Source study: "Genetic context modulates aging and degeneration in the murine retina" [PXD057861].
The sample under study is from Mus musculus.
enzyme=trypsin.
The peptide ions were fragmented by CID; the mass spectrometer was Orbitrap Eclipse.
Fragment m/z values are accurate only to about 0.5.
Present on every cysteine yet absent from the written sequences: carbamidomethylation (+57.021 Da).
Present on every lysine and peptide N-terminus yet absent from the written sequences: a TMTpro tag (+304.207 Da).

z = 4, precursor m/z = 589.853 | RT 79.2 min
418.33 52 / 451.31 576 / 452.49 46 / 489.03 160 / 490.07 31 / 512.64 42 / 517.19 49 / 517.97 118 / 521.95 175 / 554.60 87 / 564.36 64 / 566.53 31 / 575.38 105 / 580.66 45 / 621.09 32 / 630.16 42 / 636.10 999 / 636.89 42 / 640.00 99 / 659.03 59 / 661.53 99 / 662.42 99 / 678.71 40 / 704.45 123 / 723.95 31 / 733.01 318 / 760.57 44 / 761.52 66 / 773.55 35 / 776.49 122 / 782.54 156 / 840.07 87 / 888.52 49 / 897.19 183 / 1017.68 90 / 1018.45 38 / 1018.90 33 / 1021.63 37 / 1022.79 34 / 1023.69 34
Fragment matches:
451.31	y1
733.01	b8++
897.19	b11++
782.54	b9++
704.45	b7++
776.49	y4-NH3
575.38	b5++
640.00	b6++
840.07	b10++
564.36	y2
452.49	y1 isotope
Top candidate: KELGLEEGVDNLK (prob. 99%)
PTMs: only the fixed ones
Monoisotopic mass: 2355.3831 Da
Stretches of unproven order: K1-L5